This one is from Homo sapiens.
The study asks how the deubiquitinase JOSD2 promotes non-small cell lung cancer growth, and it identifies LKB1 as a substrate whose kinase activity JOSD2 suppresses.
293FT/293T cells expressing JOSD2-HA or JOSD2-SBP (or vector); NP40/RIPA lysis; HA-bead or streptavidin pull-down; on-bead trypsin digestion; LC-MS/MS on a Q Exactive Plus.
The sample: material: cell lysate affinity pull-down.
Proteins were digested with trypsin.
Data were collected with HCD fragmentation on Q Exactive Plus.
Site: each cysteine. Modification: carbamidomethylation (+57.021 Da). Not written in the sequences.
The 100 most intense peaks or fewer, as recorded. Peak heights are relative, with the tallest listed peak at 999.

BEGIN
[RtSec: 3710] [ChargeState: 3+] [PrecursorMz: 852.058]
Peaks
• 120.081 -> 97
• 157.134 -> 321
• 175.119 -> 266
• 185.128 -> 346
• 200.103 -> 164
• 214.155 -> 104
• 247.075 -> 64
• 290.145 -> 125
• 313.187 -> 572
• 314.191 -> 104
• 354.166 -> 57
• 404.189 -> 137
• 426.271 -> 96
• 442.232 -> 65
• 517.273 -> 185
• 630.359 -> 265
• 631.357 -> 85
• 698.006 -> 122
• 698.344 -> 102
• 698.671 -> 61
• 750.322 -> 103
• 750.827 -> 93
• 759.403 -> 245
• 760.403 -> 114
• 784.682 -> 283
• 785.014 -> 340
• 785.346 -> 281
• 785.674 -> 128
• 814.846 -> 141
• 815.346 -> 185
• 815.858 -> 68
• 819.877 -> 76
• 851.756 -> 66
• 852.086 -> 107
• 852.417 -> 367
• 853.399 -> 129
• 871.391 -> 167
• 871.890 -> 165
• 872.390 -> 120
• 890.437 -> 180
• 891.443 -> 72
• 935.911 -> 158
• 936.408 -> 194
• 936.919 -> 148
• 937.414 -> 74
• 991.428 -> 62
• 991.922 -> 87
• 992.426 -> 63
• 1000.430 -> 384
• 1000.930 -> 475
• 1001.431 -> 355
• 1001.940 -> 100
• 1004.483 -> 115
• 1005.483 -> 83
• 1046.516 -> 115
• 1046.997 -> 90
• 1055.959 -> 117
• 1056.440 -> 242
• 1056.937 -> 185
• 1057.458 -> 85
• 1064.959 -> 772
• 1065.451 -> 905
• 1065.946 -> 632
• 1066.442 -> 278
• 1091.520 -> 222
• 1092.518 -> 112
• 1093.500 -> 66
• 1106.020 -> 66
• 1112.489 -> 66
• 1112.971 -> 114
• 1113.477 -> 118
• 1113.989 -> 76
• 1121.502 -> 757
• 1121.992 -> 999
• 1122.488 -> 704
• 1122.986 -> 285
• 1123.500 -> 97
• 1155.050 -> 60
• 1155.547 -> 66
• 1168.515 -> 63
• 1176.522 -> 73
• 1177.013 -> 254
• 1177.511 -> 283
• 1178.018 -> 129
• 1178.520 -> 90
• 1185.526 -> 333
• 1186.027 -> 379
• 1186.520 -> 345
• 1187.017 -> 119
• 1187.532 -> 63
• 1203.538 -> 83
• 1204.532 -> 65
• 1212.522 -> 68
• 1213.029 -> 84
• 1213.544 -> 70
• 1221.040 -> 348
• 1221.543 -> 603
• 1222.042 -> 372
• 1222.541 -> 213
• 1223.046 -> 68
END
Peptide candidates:
1. IAQLEEELEEEQSNMELLNDR plus a sodium ion in place of a proton (+21.982 Da), site not determined, 90%
Protein match: Myosin-10 (MYH10, P35580) | Residues: 1738-1758 | Protein's organism: Homo sapiens | Measured neutral mass: 2553.152 Da
Fragment annotation: 157.13 [a2], 175.12 [y1], 185.13 [b2], 200.10 [internal AQ], 290.15 [y2], 313.19 [b3], 314.19 [b3 13C], 404.19 [y3], 426.27 [b4], 442.23 [internal AQLE], 517.27 [y4], 630.36 [y5], 631.36 [y5 13C], 750.32 [y12++], 750.83 [y12++ 13C], 759.40 [y6], 760.40 [y6 13C], 814.85 [y13++], 815.35 [y13++ 13C], 871.39 [y14++], 871.89 [y14++ 13C], 872.39 [y14++ 13C2], 890.44 [y7], 891.44 [y7 13C], 935.91 [y15++], 936.41 [y15++ 13C], 991.43 [y16-H2O++], 991.92 [y16-NH3++], 992.43 [y16-NH3++ 13C], 1000.43 [y16++], 1000.93 [y16++ 13C], 1001.43 [y16++ 13C2], 1001.94 [y16++ 13C3], 1004.48 [y8], 1005.48 [y8 13C], 1055.96 [y17-H2O++], 1056.44 [y17-NH3++], 1056.94 [y17-NH3++ 13C], 1064.96 [y17++], 1065.45 [y17++ 13C], 1065.95 [y17++ 13C2], 1066.44 [y17++ 13C3], 1091.52 [y9], 1092.52 [y9 13C], 1112.49 [y18-H2O++], 1112.97 [y18-NH3++], 1113.48 [y18-NH3++ 13C], 1113.99 [y18-NH3++ 13C2], 1121.50 [y18++], 1176.52 [y19-H2O++], 1177.01 [y19-NH3++], 1177.51 [y19-NH3++ 13C], 1178.02 [y19-NH3++ 13C2], 1178.52 [y19-NH3++ 13C3], 1185.53 [y19++], 1186.03 [y19++ 13C], 1186.52 [y19++ 13C2], 1187.02 [y19++ 13C3], 1212.52 [y20-NH3++], 1213.03 [y20-NH3++ 13C], 1221.04 [y20++], 1221.54 [y20++ 13C], 1222.04 [y20++ 13C2], 1222.54 [y20++ 13C3]